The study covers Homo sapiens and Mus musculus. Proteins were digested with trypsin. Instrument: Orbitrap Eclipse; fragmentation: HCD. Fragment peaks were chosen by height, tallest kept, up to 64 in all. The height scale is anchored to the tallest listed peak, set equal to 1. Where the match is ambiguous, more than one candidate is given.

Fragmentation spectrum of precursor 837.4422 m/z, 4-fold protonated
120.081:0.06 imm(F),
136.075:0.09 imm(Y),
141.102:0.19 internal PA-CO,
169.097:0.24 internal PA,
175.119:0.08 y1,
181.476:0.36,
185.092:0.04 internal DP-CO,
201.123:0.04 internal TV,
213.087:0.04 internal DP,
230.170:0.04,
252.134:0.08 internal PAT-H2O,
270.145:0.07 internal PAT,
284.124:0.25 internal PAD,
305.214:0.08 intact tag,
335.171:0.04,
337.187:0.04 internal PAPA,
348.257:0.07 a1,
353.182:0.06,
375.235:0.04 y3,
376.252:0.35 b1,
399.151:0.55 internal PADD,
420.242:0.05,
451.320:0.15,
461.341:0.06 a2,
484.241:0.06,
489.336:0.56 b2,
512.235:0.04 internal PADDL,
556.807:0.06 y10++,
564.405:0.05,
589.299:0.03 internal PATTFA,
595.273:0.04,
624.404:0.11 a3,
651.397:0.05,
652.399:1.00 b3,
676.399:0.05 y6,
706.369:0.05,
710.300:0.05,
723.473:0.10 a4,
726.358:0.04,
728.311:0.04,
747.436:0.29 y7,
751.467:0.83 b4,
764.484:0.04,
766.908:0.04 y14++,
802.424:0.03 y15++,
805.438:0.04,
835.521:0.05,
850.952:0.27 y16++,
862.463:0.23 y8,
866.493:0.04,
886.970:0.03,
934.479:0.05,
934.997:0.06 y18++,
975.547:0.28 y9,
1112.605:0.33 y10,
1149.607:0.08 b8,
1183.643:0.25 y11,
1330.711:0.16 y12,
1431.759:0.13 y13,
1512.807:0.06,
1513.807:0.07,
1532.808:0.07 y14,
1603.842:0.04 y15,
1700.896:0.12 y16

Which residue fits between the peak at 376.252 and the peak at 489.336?
The residue mass of leucine or isoleucine (L/I) is 113.084, which matches the gap of 113.084.

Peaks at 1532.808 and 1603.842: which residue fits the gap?
Gap: 71.034 | Match: alanine (A) | Residue mass: 71.037

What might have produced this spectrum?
{"(tmtpro)-AIYVPADDLTDPAPATTFAHLDATTVLSR": 0.99}

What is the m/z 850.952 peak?
m/z 850.952 is y16++: the last 16 residues (PATTFAHLDATTVLSR), charge 2+.

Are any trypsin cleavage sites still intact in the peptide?
None present.